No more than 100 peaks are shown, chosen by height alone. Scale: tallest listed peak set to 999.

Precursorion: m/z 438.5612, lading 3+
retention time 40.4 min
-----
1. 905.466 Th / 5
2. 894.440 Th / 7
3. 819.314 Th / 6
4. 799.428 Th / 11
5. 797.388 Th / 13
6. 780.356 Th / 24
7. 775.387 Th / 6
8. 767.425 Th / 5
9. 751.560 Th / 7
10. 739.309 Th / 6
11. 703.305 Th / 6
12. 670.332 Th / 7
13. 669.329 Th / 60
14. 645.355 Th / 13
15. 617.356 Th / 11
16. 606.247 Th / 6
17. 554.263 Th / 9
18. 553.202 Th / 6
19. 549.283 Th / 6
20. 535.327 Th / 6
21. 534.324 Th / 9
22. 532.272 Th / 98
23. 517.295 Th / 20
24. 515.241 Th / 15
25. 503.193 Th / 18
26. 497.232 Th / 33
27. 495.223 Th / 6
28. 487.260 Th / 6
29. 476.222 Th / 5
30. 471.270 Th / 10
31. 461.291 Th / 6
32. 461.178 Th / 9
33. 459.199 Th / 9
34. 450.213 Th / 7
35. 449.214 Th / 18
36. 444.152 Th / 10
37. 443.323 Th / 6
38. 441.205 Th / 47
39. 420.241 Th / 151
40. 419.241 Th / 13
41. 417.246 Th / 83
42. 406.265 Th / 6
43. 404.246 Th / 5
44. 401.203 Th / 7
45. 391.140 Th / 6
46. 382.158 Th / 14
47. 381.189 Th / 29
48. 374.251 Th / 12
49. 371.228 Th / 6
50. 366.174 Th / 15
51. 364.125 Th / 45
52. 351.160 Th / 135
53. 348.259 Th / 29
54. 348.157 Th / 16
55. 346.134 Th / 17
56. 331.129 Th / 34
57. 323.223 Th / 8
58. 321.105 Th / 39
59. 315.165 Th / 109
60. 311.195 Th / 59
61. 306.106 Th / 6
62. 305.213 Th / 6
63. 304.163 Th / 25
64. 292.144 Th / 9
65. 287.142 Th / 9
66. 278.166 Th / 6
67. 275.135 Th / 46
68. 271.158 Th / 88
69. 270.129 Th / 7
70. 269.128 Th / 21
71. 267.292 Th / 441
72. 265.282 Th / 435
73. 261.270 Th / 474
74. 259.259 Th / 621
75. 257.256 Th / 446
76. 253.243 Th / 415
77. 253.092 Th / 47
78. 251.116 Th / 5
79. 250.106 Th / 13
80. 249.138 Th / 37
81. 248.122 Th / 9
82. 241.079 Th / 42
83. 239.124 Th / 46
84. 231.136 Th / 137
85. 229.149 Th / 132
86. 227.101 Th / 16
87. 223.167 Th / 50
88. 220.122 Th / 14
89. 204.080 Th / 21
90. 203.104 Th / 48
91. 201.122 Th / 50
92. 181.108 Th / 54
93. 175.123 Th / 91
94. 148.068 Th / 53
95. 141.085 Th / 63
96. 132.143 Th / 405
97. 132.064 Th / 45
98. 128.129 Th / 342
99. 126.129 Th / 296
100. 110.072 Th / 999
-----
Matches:
1) [TMTpro]-DPQHDLER - 99%
Modified residues: a TMTpro tag on the N-terminus
Theoretical neutral mass: 1312.6696 Da
Bonds covered: 6 of 7
Observed mass: 1312.662 Da
Residues whose order the peaks leave open: E7-R8
What each peak is: immonium H = 110.072, reporter = 126.129, reporter = 128.129, reporter = 132.143, y2 = 304.163, cleaved tag = 305.213, int HDL = 366.174, y3 = 417.246, b1 = 420.241, int HDLE = 495.223, y4-NH3 = 515.241, b2 = 517.295, y4 = 532.272, a3 = 617.356, b3 = 645.355, y5 = 669.329, y5 M+1 = 670.332, y6-NH3 = 780.356, y6 = 797.388, y7 = 894.440

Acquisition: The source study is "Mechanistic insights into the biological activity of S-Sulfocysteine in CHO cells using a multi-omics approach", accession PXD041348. The sample analysed here came from Cricetulus griseus. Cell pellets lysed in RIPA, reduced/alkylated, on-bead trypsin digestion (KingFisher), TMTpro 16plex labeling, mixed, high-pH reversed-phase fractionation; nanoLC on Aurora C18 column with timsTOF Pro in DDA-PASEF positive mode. The digestion used trypsin. Instrument | timsTOF Pro.